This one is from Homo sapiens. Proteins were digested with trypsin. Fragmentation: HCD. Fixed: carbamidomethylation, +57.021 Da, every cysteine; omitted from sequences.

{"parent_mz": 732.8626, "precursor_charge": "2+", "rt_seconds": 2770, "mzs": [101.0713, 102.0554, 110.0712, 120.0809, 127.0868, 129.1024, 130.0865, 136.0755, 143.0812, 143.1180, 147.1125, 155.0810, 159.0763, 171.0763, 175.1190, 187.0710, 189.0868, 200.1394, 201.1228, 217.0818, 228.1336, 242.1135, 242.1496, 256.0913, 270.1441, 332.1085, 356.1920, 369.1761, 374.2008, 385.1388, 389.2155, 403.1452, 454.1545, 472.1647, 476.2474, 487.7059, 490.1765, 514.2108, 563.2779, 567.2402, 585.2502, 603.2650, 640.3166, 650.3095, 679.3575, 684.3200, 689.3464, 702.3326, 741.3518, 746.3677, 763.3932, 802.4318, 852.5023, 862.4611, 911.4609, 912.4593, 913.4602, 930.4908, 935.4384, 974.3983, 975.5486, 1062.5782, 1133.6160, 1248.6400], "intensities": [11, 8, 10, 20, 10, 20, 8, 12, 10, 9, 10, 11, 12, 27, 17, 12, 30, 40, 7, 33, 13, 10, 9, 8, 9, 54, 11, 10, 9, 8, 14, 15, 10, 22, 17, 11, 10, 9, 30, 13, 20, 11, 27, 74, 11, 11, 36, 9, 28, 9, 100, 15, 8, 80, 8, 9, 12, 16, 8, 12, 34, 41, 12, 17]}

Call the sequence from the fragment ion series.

Neutral precursor mass: 1463.711 Da, from m/z 732.8626 at charge 2+.

Reading the y ions from the C-terminus, with water plus a proton (19.018) as the start:
y1 147.1125: +128.0947 = K
y3 389.2155: +242.1030 = possibly N + Q
y4 476.2474: +87.0319 = S
y5 563.2779: +87.0305 = S
y6 650.3095: +87.0316 = S
y7 763.3932: +113.0837 = L/I
y8 862.4611: +99.0679 = V
y9 975.5486: +113.0875 = L/I
y10 1062.5782: +87.0296 = S
y11 1133.6160: +71.0378 = A
y12 1248.6400: +115.0240 = perhaps D
Intact peptide (MH+) less the final y ion: 216.08 = possibly D + T, or E + S

b series read N-terminus first; origin at a proton (1.007):
b2 217.0818: +216.0745 = possibly D + T, or E + S
b3 332.1085: +115.0267 = perhaps D
b4 403.1452: +71.0367 = A
b5 490.1765: +87.0313 = S
b6 603.2650: +113.0885 = L/I
b7 702.3326: +99.0676 = V

So far the sequence reads [216.0745][115.0267]ASLVLSSS[242.1030]K, with masses in place of the unread parts. I and L are not distinguished.

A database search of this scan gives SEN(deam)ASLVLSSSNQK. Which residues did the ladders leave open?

The gap of 216.0745 is SE, calculated 216.075.
The gap of 115.0267 is N(deam), calculated 115.027.
The gap of 242.1030 is NQ, calculated 242.102.
Calculated mass 1463.710 Da; observed 1463.711 Da.

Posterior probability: 99%
Matched peaks: 763.3932 = y7, 862.4611 = y8, 650.3095 = y6, 332.1085 = b3, 1062.5782 = y10, 689.3464 = y13++, 975.5486 = y9, 217.0818 = b2, 563.2779 = y5, 189.0868 = a2, 472.1647 = b5-H2O, 129.1024 = y1-H2O, 585.2502 = b6-H2O, 1248.6400 = y12, 476.2474 = y4, 403.1452 = b4, 389.2155 = y3, 187.0710 = int N(deam)A, 1133.6160 = y11, 159.0763 = int AS, 603.2650 = b6, 684.3200 = b7-H2O, 101.0713 = imm. Q, 490.1765 = b5, 147.1125 = y1, 702.3326 = b7, 746.3677 = y7-NH3, 130.0865 = y1-NH3, 385.1388 = b4-H2O, 102.0554 = imm. E, 201.1228 = int SL